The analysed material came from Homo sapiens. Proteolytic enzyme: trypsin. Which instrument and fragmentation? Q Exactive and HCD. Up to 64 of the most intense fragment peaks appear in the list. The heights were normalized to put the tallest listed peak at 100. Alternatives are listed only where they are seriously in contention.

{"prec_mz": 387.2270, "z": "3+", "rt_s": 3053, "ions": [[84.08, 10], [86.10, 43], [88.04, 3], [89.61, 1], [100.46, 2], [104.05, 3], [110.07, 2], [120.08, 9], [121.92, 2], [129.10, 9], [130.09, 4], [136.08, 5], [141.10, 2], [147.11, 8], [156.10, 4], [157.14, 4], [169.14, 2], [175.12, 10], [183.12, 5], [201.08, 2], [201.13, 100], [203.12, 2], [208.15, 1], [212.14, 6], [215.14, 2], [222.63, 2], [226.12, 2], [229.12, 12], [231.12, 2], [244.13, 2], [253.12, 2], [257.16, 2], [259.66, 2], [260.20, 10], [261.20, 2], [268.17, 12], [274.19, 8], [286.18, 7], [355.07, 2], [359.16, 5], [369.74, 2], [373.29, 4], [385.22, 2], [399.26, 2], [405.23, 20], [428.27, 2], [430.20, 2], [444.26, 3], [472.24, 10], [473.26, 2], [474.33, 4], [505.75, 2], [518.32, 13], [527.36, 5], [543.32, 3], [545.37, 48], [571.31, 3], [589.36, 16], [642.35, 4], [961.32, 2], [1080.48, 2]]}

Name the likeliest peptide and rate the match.
- DKDIVALMVR [0.99]

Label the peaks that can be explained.
- 86.10: immonium L/I
- 405.23: y3
- 589.36: y5
- 518.32: y4
- 472.24: b4
- 84.08: immonium K-NH3
- 175.12: y1
- 274.19: y2
- 359.16: b3
- 642.35: b6
- 88.04: a1
- 571.31: b5
- 543.32: a5
- 104.05: immonium M
- 257.16: y2-NH3
- 244.13: b2
- 203.12: y3(2+)
- 226.12: b2-H2O
- 259.66: y4(2+)